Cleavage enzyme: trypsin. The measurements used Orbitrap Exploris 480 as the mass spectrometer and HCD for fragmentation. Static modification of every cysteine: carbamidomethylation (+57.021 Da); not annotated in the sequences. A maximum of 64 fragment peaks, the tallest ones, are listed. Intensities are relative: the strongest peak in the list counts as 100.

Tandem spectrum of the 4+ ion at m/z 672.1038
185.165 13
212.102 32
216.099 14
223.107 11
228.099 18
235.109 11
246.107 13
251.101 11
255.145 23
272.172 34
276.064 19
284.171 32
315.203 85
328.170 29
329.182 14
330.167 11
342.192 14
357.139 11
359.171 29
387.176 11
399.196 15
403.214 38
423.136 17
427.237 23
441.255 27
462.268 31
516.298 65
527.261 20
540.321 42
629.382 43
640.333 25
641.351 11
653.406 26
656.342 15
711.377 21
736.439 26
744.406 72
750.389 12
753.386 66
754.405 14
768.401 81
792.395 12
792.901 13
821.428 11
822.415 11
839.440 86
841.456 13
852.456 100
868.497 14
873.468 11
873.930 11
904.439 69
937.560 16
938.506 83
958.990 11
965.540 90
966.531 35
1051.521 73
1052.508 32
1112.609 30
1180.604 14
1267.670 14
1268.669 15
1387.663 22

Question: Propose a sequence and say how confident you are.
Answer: LPMVVLTNAYSASASEIVAGALQDHK
Confidence in the match: 99%

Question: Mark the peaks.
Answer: 228.099 is int. SAS-H2O, 246.107 is int. SAS, 284.171 is y2, 328.170 is int. PMV, 329.182 is int. LTN, 330.167 is int. SEI, 399.196 is y3, 427.237 is int. PMVV, 441.255 is b4, 527.261 is y4, 540.321 is b5, 640.333 is y5, 653.406 is b6, 711.377 is y6, 736.439 is b7-H2O, 750.389 is y7-H2O, 768.401 is y7, 792.395 is y16(2+), 792.901 is y16(2+) 13C, 821.428 is y8-H2O, 822.415 is y8-NH3, 839.440 is y8, 868.497 is b8, 873.930 is y17(2+), 938.506 is y9, 1267.670 is y12, 1268.669 is y12 13C
Apparently also in the isolation window: VGDLRPDVIFCDILMPR [z=3] - 272.172 is y2, 403.214 is y3, 516.298 is y4, 629.382 is y5, 744.406 is y6, 753.386 is b7, 852.456 is b8, 904.439 is y7, 965.540 is b9, 1112.609 is b10, 1387.663 is b12